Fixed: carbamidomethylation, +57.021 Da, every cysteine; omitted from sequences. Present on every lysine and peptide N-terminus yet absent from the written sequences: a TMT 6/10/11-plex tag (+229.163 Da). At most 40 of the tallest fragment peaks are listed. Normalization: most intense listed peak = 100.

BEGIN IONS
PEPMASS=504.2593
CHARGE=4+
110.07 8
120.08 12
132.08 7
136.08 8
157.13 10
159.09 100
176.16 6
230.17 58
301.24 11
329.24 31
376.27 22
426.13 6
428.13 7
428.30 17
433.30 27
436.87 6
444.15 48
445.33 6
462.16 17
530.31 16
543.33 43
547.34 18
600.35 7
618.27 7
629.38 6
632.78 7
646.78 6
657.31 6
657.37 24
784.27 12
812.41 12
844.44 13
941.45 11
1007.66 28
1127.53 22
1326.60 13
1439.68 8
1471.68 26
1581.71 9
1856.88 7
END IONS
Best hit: VVDGGWWEGTLNGK with a potassium ion in place of a proton (+37.956 Da); the site is not settled, 90%
Species: Nematostella vectensis
Marked peaks: y_1 (376.27) | y_2 (433.30) | y_3 (547.34) | y_11 (1471.68) | b_1 (329.24) | b_2 (428.30) | b_3 (543.33) | b_4 (600.35) | b_5 (657.37) | b_12 (1581.71) | y_3-NH3 (530.31) | a_1 (301.24) | a_5 (629.38) | imm. W (159.09) | intact tag (230.17)

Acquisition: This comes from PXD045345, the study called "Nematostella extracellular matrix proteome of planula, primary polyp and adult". Sample species: Nematostella vectensis. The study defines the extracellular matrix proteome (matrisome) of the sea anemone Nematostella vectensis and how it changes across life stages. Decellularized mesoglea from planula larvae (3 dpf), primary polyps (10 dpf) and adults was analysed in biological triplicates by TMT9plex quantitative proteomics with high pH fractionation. The proteins were cleaved with trypsin. The instrument used was Q Exactive.